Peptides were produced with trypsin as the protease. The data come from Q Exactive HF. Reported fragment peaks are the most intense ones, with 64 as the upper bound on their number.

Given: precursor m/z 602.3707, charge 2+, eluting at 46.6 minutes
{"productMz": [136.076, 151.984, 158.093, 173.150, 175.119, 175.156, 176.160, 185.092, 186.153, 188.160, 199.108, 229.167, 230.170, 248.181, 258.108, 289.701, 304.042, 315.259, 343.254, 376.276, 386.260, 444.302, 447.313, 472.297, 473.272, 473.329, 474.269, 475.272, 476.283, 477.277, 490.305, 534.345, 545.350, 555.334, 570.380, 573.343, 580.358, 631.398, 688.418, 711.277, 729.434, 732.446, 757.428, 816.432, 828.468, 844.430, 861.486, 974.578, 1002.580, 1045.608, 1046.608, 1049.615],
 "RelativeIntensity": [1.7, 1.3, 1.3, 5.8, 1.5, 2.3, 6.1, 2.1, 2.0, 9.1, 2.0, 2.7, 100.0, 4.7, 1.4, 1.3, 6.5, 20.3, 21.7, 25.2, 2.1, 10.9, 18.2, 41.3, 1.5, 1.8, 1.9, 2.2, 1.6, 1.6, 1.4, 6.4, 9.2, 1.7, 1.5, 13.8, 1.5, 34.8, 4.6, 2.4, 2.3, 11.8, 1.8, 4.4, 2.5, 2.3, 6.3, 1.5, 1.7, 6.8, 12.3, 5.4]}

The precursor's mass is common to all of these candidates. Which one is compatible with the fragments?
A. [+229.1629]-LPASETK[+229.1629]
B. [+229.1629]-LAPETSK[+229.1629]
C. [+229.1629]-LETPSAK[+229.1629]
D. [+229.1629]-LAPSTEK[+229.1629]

Result: C, [+229.1629]-LETPSAK[+229.1629].

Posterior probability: 0.99
Fragment annotation:
185.09  internal-PS
199.11  internal-TP
230.17  whole tag
315.26  a1
343.25  b1
376.28  y1
444.30  a2
447.31  y2
472.30  b2
534.35  y3
545.35  a3
555.33  b3-H2O
573.34  b3
631.40  y4
729.43  a5
732.45  y5
757.43  b5
828.47  b6
861.49  y6